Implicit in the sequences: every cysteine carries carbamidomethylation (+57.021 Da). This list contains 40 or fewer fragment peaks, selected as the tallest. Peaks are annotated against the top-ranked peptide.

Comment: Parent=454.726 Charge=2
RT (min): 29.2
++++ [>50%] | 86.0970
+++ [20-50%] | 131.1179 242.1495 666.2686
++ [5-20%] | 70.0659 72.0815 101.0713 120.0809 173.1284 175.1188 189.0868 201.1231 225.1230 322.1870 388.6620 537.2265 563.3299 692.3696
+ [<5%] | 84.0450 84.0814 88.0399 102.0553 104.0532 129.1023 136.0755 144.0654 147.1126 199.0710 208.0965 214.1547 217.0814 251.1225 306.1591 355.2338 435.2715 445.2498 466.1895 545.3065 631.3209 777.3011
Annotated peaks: {"y1 +R": 175.12, "y2 +F": 322.19, "y3 +I": 435.27, "y4 +Q": 563.33, "y5 +E": 692.37, "b2 +DT": 217.08, "b2-H2O": 199.07, "a1": 88.04, "a2": 189.09, "int. QI-CO": 214.15, "int. QI": 242.15, "E-H2O immonium": 84.05, "L/I immonium": 86.10, "Q immonium": 101.07, "E immonium": 102.06, "F immonium": 120.08}
Ranked matches: {"DTEQIFR": "possible", "SEEQLFR": "unlikely"}
The evidence is split between these peptides.

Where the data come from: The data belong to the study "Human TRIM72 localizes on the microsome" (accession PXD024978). The sample was sourced from Homo sapiens. Conditions of this sample: strain: HEK293T; material: TRIM72-bound microvesicle fraction (size exclusion chromatography); genotype: overexpression of 2xStrep-tagged human TRIM72; time: 48 h after transfection; extract: streptactin affinity purification and size exclusion fraction, FASP digest. The protease here was trypsin. Fragmentation by HCD; spectra measured on Q Exactive.